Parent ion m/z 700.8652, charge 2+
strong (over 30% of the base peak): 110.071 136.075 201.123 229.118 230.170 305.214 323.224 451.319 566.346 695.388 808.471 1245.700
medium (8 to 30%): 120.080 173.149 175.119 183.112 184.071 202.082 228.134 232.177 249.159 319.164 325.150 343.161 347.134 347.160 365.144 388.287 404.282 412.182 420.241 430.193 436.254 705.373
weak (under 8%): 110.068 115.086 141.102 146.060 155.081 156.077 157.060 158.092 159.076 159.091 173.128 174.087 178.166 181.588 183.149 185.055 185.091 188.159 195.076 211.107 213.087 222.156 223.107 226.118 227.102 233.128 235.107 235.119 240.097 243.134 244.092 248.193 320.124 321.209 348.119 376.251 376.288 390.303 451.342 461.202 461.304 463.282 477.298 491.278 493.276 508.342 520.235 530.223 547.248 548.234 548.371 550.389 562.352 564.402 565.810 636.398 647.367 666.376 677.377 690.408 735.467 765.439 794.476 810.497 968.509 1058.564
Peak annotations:
| m/z | ion |
|---|---|
| 451.319 | y1+ |
| 566.346 | y2+ |
| 695.388 | y3+ |
| 808.471 | y4+ |
| 1058.564 | y6+ |
| 229.118 | b2+ |
| 343.161 | b3+ |
| 430.193 | b4+ |
| 677.377 | y3-H2O+ |
| 211.107 | b2-H2O+ |
| 325.150 | b3-H2O+ |
| 412.182 | b4-H2O+ |
| 201.123 | a2+ |
| 347.134 | int NSY-H2O |
| 365.144 | int NSY |
| 136.075 | imm(Y) |
| 305.214 | cleaved tag |
Call: DLNSYLEDK(tmtpro) - 99%
Mods: a TMTpro tag on K9
Molecular formula: C55[13C]7H98N12[15N]2O22
Theoretical neutral mass: 1399.7156 Da
Species: Mus musculus
Neutral mass: 1399.716 Da
Stretches of unproven order: D1-L2

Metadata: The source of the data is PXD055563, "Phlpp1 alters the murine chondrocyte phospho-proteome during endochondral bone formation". The origin of the sample is Mus musculus. Conditions of this sample: material: chondrocytes; extract: total protein (unenriched); fraction: 01. Digestion of the proteins employed trypsin. Source instrument: Orbitrap Fusion Lumos.